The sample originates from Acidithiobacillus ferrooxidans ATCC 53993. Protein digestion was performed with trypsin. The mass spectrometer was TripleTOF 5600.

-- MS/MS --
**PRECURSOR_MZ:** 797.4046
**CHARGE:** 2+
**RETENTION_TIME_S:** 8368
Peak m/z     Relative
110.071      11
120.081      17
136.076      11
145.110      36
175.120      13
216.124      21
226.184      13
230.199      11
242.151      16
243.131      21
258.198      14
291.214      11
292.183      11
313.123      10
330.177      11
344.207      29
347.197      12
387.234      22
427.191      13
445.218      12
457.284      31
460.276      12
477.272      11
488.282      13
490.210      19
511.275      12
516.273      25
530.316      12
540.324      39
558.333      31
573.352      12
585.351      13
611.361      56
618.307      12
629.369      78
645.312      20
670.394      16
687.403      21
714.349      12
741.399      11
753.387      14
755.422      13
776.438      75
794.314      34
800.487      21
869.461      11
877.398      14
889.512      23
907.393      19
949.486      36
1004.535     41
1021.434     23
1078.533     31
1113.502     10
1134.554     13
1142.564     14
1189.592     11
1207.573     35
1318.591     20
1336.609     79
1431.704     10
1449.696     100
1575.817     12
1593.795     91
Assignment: [+144.1021]-IEEEC[+45.9877]INILATR (99%)
Modified residues: an iTRAQ 4-plex tag on the N-terminus and methylthio (MMTS) blocking on C5 | Elemental formula: C64[13C]3H116N17[15N]O22S2 | Error: -4.9 ppm | Explained intensity: 41% | Backbone bonds with an ion: 10 of 11 | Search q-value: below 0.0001 | From protein: Phosphate-specific transport system accessory protein PhoU (phoU, A0A2W1KR87) | Residues: 65-76 | Taxon: Acidithiobacillus ferrooxidans | Stretches of unproven order: A10-T11
Assignments:
- y1, 175.120
- a1, 230.199
- b1, 258.198
- y3-17, 330.177
- y6^2, 344.207
- y3, 347.197
- b2, 387.234
- y4, 460.276
- a3, 488.282
- internal C[+45.9877]INI, 490.210
- b3, 516.273
- b4, 645.312
- y6-17, 670.394
- y6, 687.403
- b5, 794.314
- y7, 800.487
- b6, 907.393
- y8, 949.486
- b7, 1021.434
- y9, 1078.533
- y10, 1207.573
- y11-18, 1318.591
- y11, 1336.609
- p, 1593.795